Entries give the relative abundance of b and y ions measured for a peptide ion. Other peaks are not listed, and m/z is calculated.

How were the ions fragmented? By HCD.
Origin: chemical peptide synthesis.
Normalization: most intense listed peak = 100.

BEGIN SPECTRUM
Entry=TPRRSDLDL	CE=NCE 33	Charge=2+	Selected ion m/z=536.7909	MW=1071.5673
Peak: 132.102 / 10 y1
Peak: 199.108 / 1 b2
Peak: 247.129 / 15 y2
Peak: 256.159 / 2 b4++
Peak: 299.675 / 3 b5++
Peak: 355.209 / 1 b3
Peak: 357.188 / 68 b6++
Peak: 360.213 / 1 y3
Peak: 413.730 / 8 b7++
Peak: 437.741 / 3 y7++
Peak: 471.244 / 100 b8++
Peak: 486.267 / 13 y8++
Peak: 511.310 / 1 b4
Peak: 718.373 / 4 y6
END SPECTRUM

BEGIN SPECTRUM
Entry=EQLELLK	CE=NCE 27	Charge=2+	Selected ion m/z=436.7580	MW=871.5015
Peak: 147.113 / 61 y1
Peak: 258.108 / 13 b2
Peak: 260.197 / 86 y2
Peak: 308.207 / 8 y5++
Peak: 371.193 / 2 b3
Peak: 372.237 / 2 y6++
Peak: 373.281 / 79 y3
Peak: 500.235 / 1 b4
Peak: 502.324 / 73 y4
Peak: 615.408 / 100 y5
Peak: 743.466 / 5 y6
END SPECTRUM

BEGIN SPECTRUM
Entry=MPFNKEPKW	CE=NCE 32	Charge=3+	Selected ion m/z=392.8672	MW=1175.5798
Peak: 205.097 / 36 y1
Peak: 215.626 / 5 y3++
Peak: 333.192 / 36 y2
Peak: 344.195 / 4 y5++
Peak: 401.216 / 3 y6++
Peak: 430.245 / 100 y3
Peak: 474.751 / 8 y7++
Peak: 523.277 / 18 y8++
Peak: 559.287 / 5 y4
Peak: 687.382 / 12 y5
Peak: 801.425 / 24 y6
Peak: 948.494 / 25 y7
END SPECTRUM

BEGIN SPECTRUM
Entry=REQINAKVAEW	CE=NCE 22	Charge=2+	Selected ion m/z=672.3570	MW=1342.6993
Peak: 205.097 / 11 y1
Peak: 334.140 / 10 y2
Peak: 405.177 / 10 y3
Peak: 414.210 / 3 b3
Peak: 420.738 / 3 b7++
Peak: 470.272 / 37 b8++
Peak: 504.245 / 7 y4
Peak: 505.791 / 30 b9++
Peak: 527.294 / 12 b4
Peak: 570.312 / 100 b10++
Peak: 632.340 / 2 y5
Peak: 641.337 / 12 b5
Peak: 703.377 / 3 y6
Peak: 712.374 / 28 b6
Peak: 817.420 / 3 y7
Peak: 840.469 / 26 b7
Peak: 939.537 / 26 b8
Peak: 1010.574 / 23 b9
END SPECTRUM

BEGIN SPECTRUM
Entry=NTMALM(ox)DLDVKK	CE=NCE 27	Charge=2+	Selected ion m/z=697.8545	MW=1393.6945
Peak: 147.113 / 22 y1
Peak: 216.098 / 77 b2
Peak: 275.208 / 23 y2
Peak: 347.138 / 41 b3
Peak: 374.276 / 25 y3
Peak: 418.175 / 42 b4
Peak: 489.303 / 17 y4
Peak: 524.789 / 13 y9++
Peak: 531.260 / 13 b5
Peak: 590.309 / 82 y10++
Peak: 602.387 / 22 y5
Peak: 640.833 / 34 y11++
Peak: 678.295 / 5 b6
Peak: 717.414 / 27 y6
Peak: 793.322 / 6 b7
Peak: 864.450 / 54 y7
Peak: 906.406 / 5 b8
Peak: 977.534 / 72 y8
Peak: 1021.433 / 11 b9
Peak: 1048.571 / 100 y9
Peak: 1120.501 / 9 b10
Peak: 1179.611 / 60 y10
Peak: 1248.596 / 2 b11
END SPECTRUM

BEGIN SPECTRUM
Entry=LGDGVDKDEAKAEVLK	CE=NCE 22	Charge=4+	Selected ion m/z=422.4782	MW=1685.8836
Peak: 147.113 / 2 y1
Peak: 171.113 / 3 b2
Peak: 260.197 / 1 y2
Peak: 280.176 / 1 y5++
Peak: 286.140 / 1 b3
Peak: 334.854 / 1 y9+++
Peak: 343.161 / 1 b4
Peak: 344.224 / 1 y6++
Peak: 359.265 / 1 y3
Peak: 376.856 / 1 b11+++
Peak: 377.552 / 1 y10+++
Peak: 379.742 / 8 y7++
Peak: 400.535 / 1 b12+++
Peak: 400.693 / 1 b8++
Peak: 415.894 / 1 y11+++
Peak: 442.230 / 1 b5
Peak: 443.549 / 1 b13+++
Peak: 444.263 / 2 y8++
Peak: 448.917 / 1 y12+++
Peak: 465.214 / 1 b9++
Peak: 467.924 / 9 y13+++
Peak: 476.572 / 1 b14+++
Peak: 488.308 / 1 y4
Peak: 500.733 / 1 b10++
Peak: 501.777 / 2 y9++
Peak: 506.267 / 18 y14+++
Peak: 514.267 / 1 b15+++
Peak: 525.274 / 100 y15+++
Peak: 557.257 / 1 b6
Peak: 559.345 / 2 y5
Peak: 564.780 / 1 b11++
Peak: 565.824 / 1 y10++
Peak: 600.299 / 1 b12++
Peak: 623.338 / 2 y11++
Peak: 664.820 / 1 b13++
Peak: 672.872 / 1 y12++
Peak: 685.352 / 1 b7
Peak: 687.440 / 1 y6
Peak: 701.383 / 1 y13++
Peak: 714.354 / 2 b14++
Peak: 758.477 / 1 y7
Peak: 800.378 / 1 b8
Peak: 929.421 / 1 b9
Peak: 1000.458 / 1 b10
Peak: 1002.547 / 1 y9
END SPECTRUM